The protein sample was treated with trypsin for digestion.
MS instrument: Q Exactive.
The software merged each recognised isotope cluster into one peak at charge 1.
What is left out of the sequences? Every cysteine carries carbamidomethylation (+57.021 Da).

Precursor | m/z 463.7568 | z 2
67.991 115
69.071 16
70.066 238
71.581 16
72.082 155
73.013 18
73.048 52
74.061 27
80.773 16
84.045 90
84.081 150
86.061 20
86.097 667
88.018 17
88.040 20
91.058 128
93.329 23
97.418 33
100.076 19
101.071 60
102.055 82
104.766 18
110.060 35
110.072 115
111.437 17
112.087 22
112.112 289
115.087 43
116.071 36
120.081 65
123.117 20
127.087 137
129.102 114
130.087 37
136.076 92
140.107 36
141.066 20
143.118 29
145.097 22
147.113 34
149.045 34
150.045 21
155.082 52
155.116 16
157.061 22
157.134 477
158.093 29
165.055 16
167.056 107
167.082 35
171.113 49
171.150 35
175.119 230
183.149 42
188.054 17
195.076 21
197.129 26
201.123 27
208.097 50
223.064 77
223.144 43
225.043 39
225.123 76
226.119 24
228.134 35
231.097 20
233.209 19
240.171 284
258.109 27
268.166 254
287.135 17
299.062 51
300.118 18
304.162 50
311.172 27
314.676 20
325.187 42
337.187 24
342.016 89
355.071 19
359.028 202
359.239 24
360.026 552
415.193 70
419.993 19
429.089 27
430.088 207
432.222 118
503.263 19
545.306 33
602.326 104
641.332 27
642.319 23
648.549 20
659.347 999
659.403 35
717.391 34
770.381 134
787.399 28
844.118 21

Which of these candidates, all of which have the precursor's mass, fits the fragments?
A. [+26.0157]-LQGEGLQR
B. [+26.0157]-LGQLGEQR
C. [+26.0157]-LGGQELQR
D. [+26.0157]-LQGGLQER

Choice D ([+26.0157]-LQGGLQER). b and y ions matched in the spectrum: 7 for A, 7 for B, 6 for C and 10 for D.

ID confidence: 90%
Ions assigned:
| m/z | ion |
|---|---|
| 175.119 | y1 |
| 304.162 | y2 |
| 432.222 | y3 |
| 545.306 | y4 |
| 602.326 | y5 |
| 659.347 | y6 |
| 787.399 | y7 |
| 140.107 | b1 |
| 268.166 | b2 |
| 325.187 | b3 |
| 158.093 | y1-NH3 |
| 287.135 | y2-NH3 |
| 415.193 | y3-NH3 |
| 641.332 | y6-H2O |
| 642.319 | y6-NH3 |
| 770.381 | y7-NH3 |
| 112.112 | a1 |
| 240.171 | a2 |
| 143.118 | GL-CO internal |
| 171.113 | GL internal |
| 228.134 | GGL internal |
| 258.109 | QE internal |
| 84.045 | E-H2O immonium |
| 86.097 | L/I immonium |
| 101.071 | Q immonium |
| 102.055 | E immonium |
| 112.087 | R-NH3 immonium |